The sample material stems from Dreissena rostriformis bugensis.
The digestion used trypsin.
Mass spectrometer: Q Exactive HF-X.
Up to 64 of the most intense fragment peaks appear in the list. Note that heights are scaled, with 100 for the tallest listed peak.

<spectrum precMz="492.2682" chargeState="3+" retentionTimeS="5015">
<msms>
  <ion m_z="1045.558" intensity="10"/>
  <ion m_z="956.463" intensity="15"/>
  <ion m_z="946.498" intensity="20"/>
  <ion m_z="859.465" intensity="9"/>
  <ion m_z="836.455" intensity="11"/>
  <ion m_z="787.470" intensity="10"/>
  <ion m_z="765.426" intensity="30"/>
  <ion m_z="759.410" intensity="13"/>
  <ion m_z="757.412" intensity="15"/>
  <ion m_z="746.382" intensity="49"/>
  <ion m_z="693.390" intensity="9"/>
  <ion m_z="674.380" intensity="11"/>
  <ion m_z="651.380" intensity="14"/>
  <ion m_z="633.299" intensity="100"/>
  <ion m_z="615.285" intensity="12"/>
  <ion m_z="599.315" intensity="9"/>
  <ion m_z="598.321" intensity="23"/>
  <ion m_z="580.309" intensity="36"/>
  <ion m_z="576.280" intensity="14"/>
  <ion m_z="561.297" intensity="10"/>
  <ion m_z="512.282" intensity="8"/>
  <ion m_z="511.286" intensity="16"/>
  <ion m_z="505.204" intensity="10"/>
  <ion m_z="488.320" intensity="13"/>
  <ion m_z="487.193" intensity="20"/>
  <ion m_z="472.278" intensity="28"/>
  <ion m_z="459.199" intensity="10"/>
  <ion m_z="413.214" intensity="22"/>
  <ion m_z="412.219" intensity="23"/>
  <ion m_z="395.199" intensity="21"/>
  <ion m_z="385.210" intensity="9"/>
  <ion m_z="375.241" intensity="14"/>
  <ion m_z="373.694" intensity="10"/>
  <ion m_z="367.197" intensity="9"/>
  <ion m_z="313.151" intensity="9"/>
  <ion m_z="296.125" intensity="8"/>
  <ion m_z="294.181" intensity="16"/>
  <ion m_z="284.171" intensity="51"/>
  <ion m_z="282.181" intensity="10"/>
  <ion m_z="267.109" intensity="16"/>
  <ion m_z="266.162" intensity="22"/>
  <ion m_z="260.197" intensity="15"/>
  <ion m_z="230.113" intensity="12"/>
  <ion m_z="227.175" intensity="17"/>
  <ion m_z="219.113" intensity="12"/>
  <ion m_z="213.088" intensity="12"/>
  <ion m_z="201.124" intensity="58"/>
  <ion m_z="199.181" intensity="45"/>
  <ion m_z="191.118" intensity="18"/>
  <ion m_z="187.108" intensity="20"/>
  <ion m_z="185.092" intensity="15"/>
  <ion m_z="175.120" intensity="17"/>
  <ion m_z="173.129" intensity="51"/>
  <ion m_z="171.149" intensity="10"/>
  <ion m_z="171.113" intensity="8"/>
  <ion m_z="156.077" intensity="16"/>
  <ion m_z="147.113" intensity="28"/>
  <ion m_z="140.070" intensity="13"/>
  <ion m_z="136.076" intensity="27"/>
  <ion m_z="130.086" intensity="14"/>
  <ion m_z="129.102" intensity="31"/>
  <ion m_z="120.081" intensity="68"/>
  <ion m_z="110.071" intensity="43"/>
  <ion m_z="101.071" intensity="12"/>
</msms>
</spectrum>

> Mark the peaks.
- y1 +K, 147.113
- y2 +H, 284.171
- y3 +E, 413.214
- y4 +Y, 576.280
- y5 +G, 633.299
- y6 +L, 746.382
- y6 2+, 373.694
- y7 +L, 859.465
- y8 +S, 946.498
- y9 +V, 1045.558
- b2 +QT, 230.113
- y1-H2O, 129.102
- y1-NH3, 130.086
- y2-H2O, 266.162
- y3-H2O, 395.199
- y5-H2O, 615.285
- b2-NH3, 213.088
- b3-H2O, 313.151
- b4-H2O, 412.219
- b5-H2O, 511.286
- b6-H2O, 598.321
- a1, 101.071
- int(LG), 171.113
- int(TV-CO), 173.129
- int(VS), 187.108
- int(LL-CO), 199.181
- int(TV), 201.124
- int(LL), 227.175
- int(EH), 267.109
- int(GYEH), 487.193
- H immonium, 110.071
- Y immonium, 136.076

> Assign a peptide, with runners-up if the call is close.
QTTVVSLLGYEHK [0.99]

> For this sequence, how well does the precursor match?
By calculation the m/z is 492.2682, which means an error of 0.0 ppm.

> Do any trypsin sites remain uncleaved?
Missed sites: 0.

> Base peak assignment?
m/z 633.299 corresponds to y5, i.e. the last 5 residues (GYEHK), charge 1+.